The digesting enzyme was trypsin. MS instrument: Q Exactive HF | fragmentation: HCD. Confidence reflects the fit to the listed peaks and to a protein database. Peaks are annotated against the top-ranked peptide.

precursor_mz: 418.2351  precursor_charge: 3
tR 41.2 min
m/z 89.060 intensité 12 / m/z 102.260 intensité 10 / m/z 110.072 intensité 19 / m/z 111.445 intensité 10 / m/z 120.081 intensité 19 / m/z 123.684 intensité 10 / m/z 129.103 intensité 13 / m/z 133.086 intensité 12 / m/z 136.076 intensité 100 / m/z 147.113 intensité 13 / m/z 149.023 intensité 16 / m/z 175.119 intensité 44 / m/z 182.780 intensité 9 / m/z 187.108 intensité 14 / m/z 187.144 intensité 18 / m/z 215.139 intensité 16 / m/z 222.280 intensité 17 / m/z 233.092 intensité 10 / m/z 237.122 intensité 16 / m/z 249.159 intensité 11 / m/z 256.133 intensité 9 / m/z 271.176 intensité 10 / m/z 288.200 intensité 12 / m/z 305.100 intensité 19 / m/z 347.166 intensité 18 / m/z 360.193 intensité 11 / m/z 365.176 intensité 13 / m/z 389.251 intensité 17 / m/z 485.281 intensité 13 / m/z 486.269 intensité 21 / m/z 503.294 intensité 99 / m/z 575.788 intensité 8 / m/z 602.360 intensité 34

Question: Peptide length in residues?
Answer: Number of residues: 11.

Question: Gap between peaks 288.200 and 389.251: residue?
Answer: The match is threonine (T): gap 101.051, residue mass 101.048.

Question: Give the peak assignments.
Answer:
  175.12 y(1) +R
  288.20 y(2) +I
  389.25 y(3) +T
  503.29 y(4) +N
  602.36 y(5) +V
  215.14 b(2) +LT
  271.18 y(2)-17
  485.28 y(4)-18
  486.27 y(4)-17
  360.19 b(3)-18
  187.14 a(2)
  187.11 int. SV
  136.08 imm(Y)

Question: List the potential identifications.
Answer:
* LTYSSVVNTIR | 0.99